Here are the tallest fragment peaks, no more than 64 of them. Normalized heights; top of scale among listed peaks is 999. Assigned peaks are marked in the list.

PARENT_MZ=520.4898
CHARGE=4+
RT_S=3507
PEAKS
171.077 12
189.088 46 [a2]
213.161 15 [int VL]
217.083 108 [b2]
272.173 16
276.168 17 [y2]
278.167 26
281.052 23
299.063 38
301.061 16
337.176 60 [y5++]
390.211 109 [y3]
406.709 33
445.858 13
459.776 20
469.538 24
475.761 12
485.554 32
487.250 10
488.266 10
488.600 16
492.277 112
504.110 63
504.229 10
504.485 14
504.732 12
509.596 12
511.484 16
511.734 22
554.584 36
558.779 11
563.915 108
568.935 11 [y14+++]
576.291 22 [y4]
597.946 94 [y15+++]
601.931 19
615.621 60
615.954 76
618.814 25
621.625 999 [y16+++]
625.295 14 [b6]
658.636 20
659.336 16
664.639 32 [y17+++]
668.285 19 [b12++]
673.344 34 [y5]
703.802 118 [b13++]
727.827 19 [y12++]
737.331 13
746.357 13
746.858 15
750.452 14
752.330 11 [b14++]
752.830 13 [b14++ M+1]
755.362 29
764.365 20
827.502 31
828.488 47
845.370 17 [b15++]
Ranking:
#1 SEASLHPVLM[+15.9949]SEAPWNTR plus a calcium ion in place of two protons (+37.947 Da), site not determined (confidence 0.85)
Protein match: Actin-like protein 6A (Actl6a, Q9Z2N8); Measured neutral mass: 2077.930 Da

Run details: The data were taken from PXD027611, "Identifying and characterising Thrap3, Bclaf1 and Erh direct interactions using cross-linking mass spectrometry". The material is from Mus musculus. Conditions of this sample: strain: mouse embryonic stem cells; material: nuclear extract; treatment: DSSO cross-linking; extract: anti-ARID1A immunoprecipitation, high-pH reversed-phase fractionated. The proteins were cleaved with trypsin. Precursors were fragmented using CID; instrument: Orbitrap Fusion Lumos.